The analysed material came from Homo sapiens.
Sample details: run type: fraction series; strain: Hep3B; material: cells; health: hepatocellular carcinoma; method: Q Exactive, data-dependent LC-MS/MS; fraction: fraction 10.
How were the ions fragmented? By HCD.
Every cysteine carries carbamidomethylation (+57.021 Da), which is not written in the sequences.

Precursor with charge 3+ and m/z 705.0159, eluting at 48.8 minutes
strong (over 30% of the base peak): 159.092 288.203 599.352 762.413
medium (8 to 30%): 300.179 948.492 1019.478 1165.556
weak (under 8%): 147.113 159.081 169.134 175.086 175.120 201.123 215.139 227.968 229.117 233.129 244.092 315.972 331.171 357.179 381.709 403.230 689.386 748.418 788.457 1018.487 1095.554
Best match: DQLKQEFEFWYPVDLR
Confidence in the match: firm, 99%
Other possibilities: none found
Calculated mass: 2112.0316 Da
Share of listed intensity explained: 84%
Cleavages seen: 9 of 15
Protein match: Leucine--tRNA ligase, cytoplasmic (LARS1, Q9P2J5)
Protein positions: 656-671
Marked peaks:
- imm. W, 159.092
- y1, 175.120
- int DL-CO, 201.123
- int DL, 229.117
- b2, 244.092
- y2, 288.203
- y5 2+, 300.179
- b3, 357.179
- y6 2+, 381.709
- y3, 403.230
- y5, 599.352
- y6, 762.413
- y7, 948.492
- b8, 1018.487
- y8, 1095.554
- b9, 1165.556